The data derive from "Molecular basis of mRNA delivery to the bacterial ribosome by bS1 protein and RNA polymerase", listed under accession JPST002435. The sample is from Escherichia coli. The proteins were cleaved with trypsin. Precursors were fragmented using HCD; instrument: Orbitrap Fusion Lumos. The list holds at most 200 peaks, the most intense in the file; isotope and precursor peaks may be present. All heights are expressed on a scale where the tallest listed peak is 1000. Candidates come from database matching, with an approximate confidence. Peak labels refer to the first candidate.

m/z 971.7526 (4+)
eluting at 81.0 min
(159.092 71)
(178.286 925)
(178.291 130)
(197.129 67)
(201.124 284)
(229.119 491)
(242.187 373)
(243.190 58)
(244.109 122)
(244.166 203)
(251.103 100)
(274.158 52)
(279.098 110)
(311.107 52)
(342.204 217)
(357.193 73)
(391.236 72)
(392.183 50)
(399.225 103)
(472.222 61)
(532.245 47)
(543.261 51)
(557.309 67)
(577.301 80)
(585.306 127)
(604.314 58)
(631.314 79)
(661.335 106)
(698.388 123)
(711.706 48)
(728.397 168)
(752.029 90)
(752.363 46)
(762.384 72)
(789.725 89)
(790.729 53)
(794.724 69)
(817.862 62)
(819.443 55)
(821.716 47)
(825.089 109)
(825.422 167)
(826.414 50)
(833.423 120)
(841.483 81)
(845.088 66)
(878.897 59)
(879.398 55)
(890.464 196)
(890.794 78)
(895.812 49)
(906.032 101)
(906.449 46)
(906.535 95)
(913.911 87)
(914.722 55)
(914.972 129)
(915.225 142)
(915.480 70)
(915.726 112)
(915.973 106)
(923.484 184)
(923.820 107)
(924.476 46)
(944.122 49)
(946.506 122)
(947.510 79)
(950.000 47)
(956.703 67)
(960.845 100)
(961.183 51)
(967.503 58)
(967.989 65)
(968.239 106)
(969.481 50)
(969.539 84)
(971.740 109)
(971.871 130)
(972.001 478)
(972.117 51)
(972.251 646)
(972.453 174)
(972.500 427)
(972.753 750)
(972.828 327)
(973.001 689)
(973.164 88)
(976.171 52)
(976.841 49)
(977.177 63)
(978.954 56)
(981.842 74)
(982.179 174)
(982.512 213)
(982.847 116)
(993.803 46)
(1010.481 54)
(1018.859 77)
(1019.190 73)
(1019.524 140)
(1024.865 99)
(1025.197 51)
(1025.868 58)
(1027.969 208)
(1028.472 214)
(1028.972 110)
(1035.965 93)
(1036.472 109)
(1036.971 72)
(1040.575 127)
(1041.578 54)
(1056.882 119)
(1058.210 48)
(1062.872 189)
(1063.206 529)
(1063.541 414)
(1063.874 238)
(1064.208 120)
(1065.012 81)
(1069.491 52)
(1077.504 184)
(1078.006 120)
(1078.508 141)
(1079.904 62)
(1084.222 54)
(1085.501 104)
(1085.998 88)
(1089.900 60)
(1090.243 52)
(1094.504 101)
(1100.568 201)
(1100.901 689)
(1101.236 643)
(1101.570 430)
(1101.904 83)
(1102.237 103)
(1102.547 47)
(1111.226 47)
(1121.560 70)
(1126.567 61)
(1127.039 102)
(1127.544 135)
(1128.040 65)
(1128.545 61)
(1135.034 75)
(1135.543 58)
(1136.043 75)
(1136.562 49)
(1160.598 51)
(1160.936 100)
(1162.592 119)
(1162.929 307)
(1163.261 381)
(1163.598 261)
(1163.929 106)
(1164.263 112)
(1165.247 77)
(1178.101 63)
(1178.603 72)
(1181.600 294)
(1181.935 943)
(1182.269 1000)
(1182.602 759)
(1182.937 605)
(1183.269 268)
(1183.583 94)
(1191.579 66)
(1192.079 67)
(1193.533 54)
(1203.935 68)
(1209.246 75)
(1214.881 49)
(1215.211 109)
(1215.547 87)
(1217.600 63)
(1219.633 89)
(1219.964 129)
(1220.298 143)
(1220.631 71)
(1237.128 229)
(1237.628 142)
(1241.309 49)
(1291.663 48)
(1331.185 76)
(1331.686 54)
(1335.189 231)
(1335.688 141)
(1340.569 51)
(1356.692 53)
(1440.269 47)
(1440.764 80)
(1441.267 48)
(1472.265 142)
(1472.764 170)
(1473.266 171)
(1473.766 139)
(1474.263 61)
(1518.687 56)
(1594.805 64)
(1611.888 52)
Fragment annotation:
159.092: imm W
201.124: a2
229.119: b2
342.204: b3
357.193: internal IGW
399.225: b4
472.222: internal GWID
543.261: internal WIDQ
557.309: a5
585.306: b5
604.314: y6
661.335: y7
698.388: b6
762.384: y8
833.423: y9
914.722: y34⁴⁺
914.972: y34⁴⁺+i
915.225: y34⁴⁺+2i
915.480: y34⁴⁺+3i
946.506: y10
947.510: y10+i
967.503: p-NH3⁴⁺
981.842: y28³⁺
982.179: y28³⁺+i
982.512: y28³⁺+2i
982.847: y28³⁺+3i
1062.872: y30³⁺
1063.206: y30³⁺+i
1063.541: y30³⁺+2i
1063.874: y30³⁺+3i
1100.568: y31³⁺
1100.901: y31³⁺+i
1101.236: y31³⁺+2i
1101.570: y31³⁺+3i
1162.592: y32³⁺
1162.929: y32³⁺+i
1163.261: y32³⁺+2i
1163.598: y32³⁺+3i
1181.600: y33³⁺
1181.935: y33³⁺+i
1182.269: y33³⁺+2i
1182.602: y33³⁺+3i
1440.269: y28-CH4SO²⁺
1440.764: y28-CH4SO²⁺+i
1441.267: y28-CH4SO²⁺+2i
1472.265: y28²⁺
1472.764: y28²⁺+i
1473.266: y28²⁺+2i
1473.766: y28²⁺+3i
1611.888: y16
Matches:
  DLIGWIDQPSVELSNALM(ox)HHPDINLILATGGPGM(ox)VK: probable
Molecular formula: C172H275N45O53S2 | Calculated mass: 3882.9648 Da | Precursor mass error: +4.2 ppm | Intensity explained: 39% | Protein match: Bifunctional aldehyde-alcohol dehydrogenase AdhE (adhE, P0A9Q8) | Residues: 165-200 | Precursor neutral mass: 3882.981 Da